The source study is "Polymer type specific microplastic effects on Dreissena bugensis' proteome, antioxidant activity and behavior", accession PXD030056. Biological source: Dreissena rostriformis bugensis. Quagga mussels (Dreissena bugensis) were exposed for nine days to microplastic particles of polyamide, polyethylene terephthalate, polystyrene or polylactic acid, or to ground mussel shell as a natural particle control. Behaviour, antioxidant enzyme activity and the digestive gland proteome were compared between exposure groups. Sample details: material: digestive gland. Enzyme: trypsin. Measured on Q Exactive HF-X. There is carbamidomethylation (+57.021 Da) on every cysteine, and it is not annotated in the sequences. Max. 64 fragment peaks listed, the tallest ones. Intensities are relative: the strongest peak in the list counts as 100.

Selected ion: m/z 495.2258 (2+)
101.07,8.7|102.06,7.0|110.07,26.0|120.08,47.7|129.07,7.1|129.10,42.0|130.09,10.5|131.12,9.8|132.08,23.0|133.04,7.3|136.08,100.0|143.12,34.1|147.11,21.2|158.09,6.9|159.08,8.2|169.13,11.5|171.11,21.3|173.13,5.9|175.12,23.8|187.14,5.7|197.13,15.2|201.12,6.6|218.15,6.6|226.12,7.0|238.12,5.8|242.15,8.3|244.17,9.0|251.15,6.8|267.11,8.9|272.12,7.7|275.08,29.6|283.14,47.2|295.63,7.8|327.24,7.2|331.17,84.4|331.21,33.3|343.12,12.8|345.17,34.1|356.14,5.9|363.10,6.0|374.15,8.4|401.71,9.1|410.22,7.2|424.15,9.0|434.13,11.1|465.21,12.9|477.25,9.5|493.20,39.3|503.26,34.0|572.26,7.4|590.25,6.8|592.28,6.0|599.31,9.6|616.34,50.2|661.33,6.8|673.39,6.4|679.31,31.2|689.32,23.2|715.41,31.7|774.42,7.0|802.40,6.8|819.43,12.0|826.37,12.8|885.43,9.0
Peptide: YFSDCAVK
Confidence: 98%
Modifications: only the fixed ones
Molecular formula: C44H64N10O14S
Monoisotopic mass: 988.4324 Da
Intensity explained: 31%
Backbone bonds with an ion: 5 of 7
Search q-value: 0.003
Protein: Uncharacterized protein (DPMN_097596, A0A9D4LBE4)
Matched peaks:
147.11 → y1 +K
477.25 → y4 +CAV
592.28 → y5 +D
679.31 → y6 +S
826.37 → y7 +F
129.10 → y1-H2O
130.09 → y1-NH3
283.14 → a2
363.10 → internal SDC
434.13 → internal SDCA
120.08 → imm. F
133.04 → imm. C(cam)
136.08 → imm. Y